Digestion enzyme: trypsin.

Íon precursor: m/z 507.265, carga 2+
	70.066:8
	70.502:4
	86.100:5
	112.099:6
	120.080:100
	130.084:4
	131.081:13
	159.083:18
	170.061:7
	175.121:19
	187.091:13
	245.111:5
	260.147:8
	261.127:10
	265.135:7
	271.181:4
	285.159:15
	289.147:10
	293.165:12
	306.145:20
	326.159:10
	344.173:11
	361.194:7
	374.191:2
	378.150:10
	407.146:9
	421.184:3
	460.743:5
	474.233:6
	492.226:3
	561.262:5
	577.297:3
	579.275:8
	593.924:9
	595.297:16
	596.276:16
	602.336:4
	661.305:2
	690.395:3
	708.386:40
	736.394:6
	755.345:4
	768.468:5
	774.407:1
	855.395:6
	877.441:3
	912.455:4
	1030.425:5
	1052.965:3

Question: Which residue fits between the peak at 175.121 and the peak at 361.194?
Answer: They sit 186.073 apart, and that matches tryptophan (W) (residue mass 186.079).

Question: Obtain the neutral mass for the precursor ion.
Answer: In daltons, 1012.515, from (m/z − 1.00728) × 2.

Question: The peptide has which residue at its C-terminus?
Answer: Arginine, symbol R.

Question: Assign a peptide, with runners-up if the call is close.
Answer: TGFLSFWR
Assignment confidence: 99%
Other contenders: -

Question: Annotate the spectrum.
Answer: 120.080 immonium F, 708.386 y5, 306.145 b3, 175.121 y1, 595.297 y4, 131.081 a2, 344.173 y2-NH3, 289.147 y4-H2O++, 361.194 y2, 912.455 y7, 577.297 y4-H2O, 421.184 int. SFW, 690.395 y5-H2O